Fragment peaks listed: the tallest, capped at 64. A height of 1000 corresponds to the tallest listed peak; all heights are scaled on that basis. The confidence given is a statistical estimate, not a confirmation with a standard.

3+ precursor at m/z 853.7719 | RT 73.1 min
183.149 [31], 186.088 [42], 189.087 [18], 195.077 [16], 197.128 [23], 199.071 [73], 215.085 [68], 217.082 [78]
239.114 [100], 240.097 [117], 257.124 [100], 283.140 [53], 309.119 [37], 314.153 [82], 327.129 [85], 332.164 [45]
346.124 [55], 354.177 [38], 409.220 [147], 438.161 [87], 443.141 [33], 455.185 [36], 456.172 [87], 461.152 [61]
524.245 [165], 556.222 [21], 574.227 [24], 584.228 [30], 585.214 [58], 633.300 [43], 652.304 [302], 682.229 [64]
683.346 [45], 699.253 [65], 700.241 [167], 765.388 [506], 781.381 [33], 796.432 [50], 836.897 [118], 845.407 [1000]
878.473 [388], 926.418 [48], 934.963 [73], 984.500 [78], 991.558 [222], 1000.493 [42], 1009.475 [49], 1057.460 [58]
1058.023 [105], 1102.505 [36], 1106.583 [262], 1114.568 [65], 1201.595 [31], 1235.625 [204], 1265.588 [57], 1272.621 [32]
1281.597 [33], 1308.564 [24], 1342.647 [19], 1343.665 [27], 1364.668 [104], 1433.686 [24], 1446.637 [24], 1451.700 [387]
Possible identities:
  MTVLFVYNGPHMLEPNRWNLK (0.90)
Mods: none | Theoretical neutral mass: 2558.2926 Da | Error: +0.5 ppm | Share of listed intensity explained: 8% | Backbone bonds with an ion: 5 of 20 | Protein: Structural maintenance of chromosomes protein 5 (Smc5, Q8CG46) | Protein positions: 1066-1086 | Residues the ladder does not order: M1-V3, Y7-R17, W18-K21
Ion assignments: 215.085 = b2-H2O, 314.153 = b3-H2O, 332.164 = b3, 934.963 = y15++, 984.500 = y16++, 1000.493 = b17++, 1058.023 = y17++, 1114.568 = y18++
Another precursor seems to contribute: QQSEEDLLLQDFSR [z=2] - 257.124 = b2, 409.220 = y3, 524.245 = y4, 652.304 = y5, 765.388 = y6, 878.473 = y7, 991.558 = y8, 1106.583 = y9, 1235.625 = y10, 1364.668 = y11, 1451.700 = y12

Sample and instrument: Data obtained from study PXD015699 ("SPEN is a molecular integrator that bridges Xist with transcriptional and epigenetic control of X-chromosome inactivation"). The sample was prepared from Mus musculus. Conditions of this sample: material: nuclear extract; extract: GFP-trap immunoprecipitate. Digestion was done with trypsin. How were the spectra acquired? On Q Exactive HF-X, using HCD.